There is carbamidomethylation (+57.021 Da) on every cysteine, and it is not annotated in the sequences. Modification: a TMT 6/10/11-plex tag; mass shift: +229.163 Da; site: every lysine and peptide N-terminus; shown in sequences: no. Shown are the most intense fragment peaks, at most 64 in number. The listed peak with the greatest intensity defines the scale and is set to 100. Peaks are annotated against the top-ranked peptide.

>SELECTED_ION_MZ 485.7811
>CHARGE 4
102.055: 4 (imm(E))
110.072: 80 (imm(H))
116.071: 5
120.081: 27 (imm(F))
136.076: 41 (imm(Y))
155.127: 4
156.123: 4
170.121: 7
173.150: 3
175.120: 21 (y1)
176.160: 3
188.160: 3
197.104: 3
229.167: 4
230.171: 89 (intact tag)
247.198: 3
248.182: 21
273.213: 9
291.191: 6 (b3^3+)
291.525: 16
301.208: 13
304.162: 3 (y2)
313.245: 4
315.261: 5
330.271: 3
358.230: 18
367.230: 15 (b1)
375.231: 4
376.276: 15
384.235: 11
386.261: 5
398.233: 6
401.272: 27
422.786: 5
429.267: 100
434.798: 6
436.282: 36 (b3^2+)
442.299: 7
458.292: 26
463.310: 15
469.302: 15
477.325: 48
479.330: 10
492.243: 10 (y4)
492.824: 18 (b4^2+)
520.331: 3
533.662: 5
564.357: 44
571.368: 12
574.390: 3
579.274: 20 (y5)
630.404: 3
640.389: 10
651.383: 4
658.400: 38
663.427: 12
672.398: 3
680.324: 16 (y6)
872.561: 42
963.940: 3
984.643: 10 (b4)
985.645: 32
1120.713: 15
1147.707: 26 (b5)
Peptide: HFKLYLTSSTER
Confidence in the match: 99%
Next best: none close
Modifications: only the fixed ones
Molecular formula: C83[13C]8H144N20[15N]2O24
Calculated mass: 1939.0933 Da
Precursor error: +1.0 ppm
Explained intensity: 39%
Bonds covered: 9 of 11
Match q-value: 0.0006
From protein: Disintegrin and metalloproteinase domain-containing protein 17 (ADAM17, P78536)
Position in protein: 78-89
Taxon: Homo sapiens
Precursor neutral mass: 1939.095 Da
Order taken from the database: F2-K3, S9-T10

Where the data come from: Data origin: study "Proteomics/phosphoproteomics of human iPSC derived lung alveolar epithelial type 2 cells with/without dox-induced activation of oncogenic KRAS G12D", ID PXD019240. The specimen is from Homo sapiens. Experimental condition: strain: iPSC line with NKX2-1 GFP and SFTPC tdTomato reporters; material: iPSC-derived alveolar epithelial type 2 cells; genotype: doxycycline-inducible KRAS G12D in AAVS1; extract: whole proteome; tmt mix: doxycycline vs vehicle. Proteolysis was carried out with trypsin. Recorded on Q Exactive HF-X. Peaks come from MaxQuant's processed lists, in which most multiply charged fragments are given as 1+.